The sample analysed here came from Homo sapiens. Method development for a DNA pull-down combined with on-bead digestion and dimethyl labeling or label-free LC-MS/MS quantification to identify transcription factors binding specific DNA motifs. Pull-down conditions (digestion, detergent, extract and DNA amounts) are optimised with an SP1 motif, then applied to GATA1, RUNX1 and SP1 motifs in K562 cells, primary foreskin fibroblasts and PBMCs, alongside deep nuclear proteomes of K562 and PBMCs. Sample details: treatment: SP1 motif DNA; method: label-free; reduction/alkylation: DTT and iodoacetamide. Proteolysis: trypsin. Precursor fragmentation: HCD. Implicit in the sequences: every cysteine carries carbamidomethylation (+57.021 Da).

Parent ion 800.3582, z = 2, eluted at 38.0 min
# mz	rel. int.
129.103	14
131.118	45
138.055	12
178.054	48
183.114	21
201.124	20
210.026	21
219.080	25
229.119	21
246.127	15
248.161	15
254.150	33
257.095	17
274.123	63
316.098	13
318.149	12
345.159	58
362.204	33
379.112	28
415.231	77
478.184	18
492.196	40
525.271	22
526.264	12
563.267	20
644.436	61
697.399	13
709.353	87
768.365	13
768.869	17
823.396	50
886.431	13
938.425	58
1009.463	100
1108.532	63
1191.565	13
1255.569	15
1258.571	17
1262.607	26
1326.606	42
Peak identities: y9 at 1009.463, y6 at 709.353, b2 at 274.123, y10 at 1108.532, b3 at 345.159, y8 at 938.425, y7 at 823.396, y12 at 1326.606, b4 at 492.196, y3 at 362.204, int. CAM[+15.9949] at 379.112, y12-CH4SO at 1262.607, int. AM[+15.9949] at 219.080, y4 at 525.271, int. CAM[+15.9949]V at 478.184, precursor-CH4SO²⁺ iso1 at 768.869, y11 at 1255.569, a2 at 246.127, y2 at 248.161, y1-H2O at 129.103, y11-CH4SO at 1191.565, precursor-CH4SO²⁺ at 768.365, int. AM[+15.9949]V at 318.149
Suggested sequence: LCAM[+15.9949]VADNPSYNTK
Match probability: 0.90
Chemical formula: C66H106N18O24S2
Precursor mass error: -3.1 ppm
Matched intensity: 64%
Species: Homo sapiens
Neutral mass: 1598.702 Da